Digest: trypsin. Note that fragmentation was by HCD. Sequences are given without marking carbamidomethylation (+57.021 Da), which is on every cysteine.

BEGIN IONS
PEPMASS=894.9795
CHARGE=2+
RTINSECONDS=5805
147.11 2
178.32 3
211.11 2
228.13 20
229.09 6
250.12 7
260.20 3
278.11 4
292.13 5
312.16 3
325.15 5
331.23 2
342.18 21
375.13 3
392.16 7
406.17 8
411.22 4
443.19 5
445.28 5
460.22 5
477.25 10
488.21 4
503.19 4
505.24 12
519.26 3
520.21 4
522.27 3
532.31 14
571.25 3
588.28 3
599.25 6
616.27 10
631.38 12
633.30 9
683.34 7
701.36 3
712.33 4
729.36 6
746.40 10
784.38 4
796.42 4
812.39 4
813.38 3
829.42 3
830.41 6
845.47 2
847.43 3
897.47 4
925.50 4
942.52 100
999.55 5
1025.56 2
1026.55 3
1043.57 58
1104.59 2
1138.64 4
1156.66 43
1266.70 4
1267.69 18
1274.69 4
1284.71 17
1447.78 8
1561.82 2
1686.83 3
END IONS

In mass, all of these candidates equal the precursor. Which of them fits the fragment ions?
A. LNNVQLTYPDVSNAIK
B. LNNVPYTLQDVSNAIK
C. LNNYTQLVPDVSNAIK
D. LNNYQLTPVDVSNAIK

Choice D (LNNYQLTPVDVSNAIK). Matches among the b and y ions: 12 for A, 13 for B, 16 for C and 18 for D.

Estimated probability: 99%
Ions assigned:
147.11,y1+
211.11,b2-NH3+
228.13,b2+
229.09,NN internal
250.12,NY-CO internal
260.20,y2+
278.11,NY internal
292.13,YQ internal
312.16,PVD internal
325.15,b3-NH3+
331.23,y3+
342.18,b3+
392.16,NNY internal
406.17,NYQ internal
411.22,PVDV internal
445.28,y4+
477.25,a4+
488.21,b4-NH3+
505.24,b4+
519.26,NYQL internal
520.21,NNYQ internal
532.31,y5+
616.27,b5-NH3+
631.38,y6+
633.30,b5+
729.36,b6-NH3+
746.40,y7+
829.42,b7-H2O+
830.41,b7-NH3+
845.47,y8+
847.43,b7+
925.50,y9-NH3+
942.52,y9+
1026.55,y10-NH3+
1138.64,y11-H2O+
1156.66,y11+
1266.70,y12-H2O+
1267.69,y12-NH3+
1284.71,y12+
1447.78,y13+
1561.82,y14+